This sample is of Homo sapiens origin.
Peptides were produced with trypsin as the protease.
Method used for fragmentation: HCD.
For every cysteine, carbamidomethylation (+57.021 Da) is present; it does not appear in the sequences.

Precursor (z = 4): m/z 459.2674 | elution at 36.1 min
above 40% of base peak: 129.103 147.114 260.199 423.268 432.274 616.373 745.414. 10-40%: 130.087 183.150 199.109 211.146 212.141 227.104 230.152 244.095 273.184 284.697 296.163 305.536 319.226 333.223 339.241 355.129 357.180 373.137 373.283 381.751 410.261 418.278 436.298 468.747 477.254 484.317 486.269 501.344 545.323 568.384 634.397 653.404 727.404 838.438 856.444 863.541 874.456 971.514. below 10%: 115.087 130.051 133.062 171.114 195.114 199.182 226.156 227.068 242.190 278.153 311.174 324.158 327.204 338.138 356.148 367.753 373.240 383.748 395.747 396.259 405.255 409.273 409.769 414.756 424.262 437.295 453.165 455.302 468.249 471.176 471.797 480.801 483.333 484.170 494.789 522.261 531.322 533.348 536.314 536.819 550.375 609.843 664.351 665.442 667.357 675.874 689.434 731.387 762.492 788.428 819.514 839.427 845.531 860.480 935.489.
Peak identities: [(432.274, "b8(2+)"), (745.414, "y6"), (129.103, "y1-18"), (616.373, "y5"), (147.114, "y1"), (423.268, "b8-18(2+)"), (260.199, "y2"), (333.223, "b6(2+)"), (484.317, "y4-17"), (545.323, "b10(2+)"), (227.104, "int. PE"), (373.283, "y3"), (381.751, "b7(2+)"), (130.087, "y1-17"), (501.344, "y4"), (568.384, "b5"), (339.241, "int. KPL"), (244.095, "int. DQ"), (477.254, "y8-18(2+)"), (856.444, "y7-18"), (373.137, "int. EDQ"), (727.404, "y6-18"), (874.456, "y7"), (199.109, "int. PT"), (355.129, "int. EDQ-18"), (183.150, "int. PL-28"), (230.152, "b2"), (296.163, "int. PPT"), (284.697, "b5(2+)"), (211.146, "int. PL"), (436.298, "int. KPLP"), (357.180, "int. DQI"), (863.541, "b8"), (212.141, "b2-18"), (971.514, "y8"), (609.843, "b11(2+)"), (667.357, "b12(2+)"), (731.387, "b13(2+)"), (845.531, "b8-18"), (480.801, "b9(2+)"), (471.797, "b9-18(2+)"), (356.148, "int. PEE"), (483.333, "y4-18"), (665.442, "b6"), (471.176, "int. PEED"), (278.153, "int. PPT-18"), (762.492, "b7"), (522.261, "int. PPTPE"), (437.295, "b4-18"), (338.138, "int. PEE-18"), (242.190, "y2-18"), (536.819, "b10-18(2+) isotope"), (405.255, "int. PLPP"), (171.114, "b3-17(2+)"), (455.302, "b4"), (373.240, "b7-17(2+)"), (536.314, "b10-18(2+)"), (550.375, "b5-18"), (195.114, "int. PP"), (226.156, "int. KP")]
Leading candidate: TKKPLPPTPEEDQILK
Confidence in the match: very strong, 99%
Also possible: -
Modifications: none
Formula: C83H140N20O26
Calculated mass: 1833.0248 Da
Share of listed intensity explained: 77%
Bond coverage: 13 of 15
Taxon: Homo sapiens
Observed mass: 1833.040 Da
Residues whose order the peaks leave open: T1-K2, K3-P4